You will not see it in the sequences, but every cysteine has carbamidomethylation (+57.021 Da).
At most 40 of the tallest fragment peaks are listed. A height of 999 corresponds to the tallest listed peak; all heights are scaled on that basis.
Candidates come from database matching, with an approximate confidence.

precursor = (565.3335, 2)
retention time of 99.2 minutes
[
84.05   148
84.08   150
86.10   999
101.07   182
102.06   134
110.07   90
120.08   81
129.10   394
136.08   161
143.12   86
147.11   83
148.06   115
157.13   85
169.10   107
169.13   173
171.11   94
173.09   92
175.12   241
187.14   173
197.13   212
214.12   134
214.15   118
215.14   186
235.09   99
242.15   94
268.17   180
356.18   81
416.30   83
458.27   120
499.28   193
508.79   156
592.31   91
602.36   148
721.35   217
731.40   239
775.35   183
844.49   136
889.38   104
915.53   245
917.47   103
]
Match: LTALEADKIR, 99%
Modified residues: none; Molecular formula: C49H88N14O16; Monoisotopic mass: 1128.6503 Da; Share of listed intensity explained: 54%; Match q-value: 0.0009; Order taken from the database: A6-D7, K8-I9
Labelled peaks:
- 84.05: Imm-E-H2O
- 84.08: Imm-K-NH3
- 86.10: Imm-L/I
- 102.06: Imm-E
- 173.09: TA internal
- 175.12: y1+
- 187.14: a2+
- 197.13: b2-H2O+
- 215.14: b2+
- 268.17: b3-H2O+
- 416.30: y3+
- 458.27: y8++
- 508.79: y9++
- 602.36: y5+
- 731.40: y6+
- 844.49: y7+
- 915.53: y8+

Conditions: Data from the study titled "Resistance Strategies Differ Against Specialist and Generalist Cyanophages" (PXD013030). Sample conditions: organism: Synechococcus; treatment: cyanophage infection. Cleavage enzyme: trypsin. Instrument: Q Exactive (fragmentation by HCD).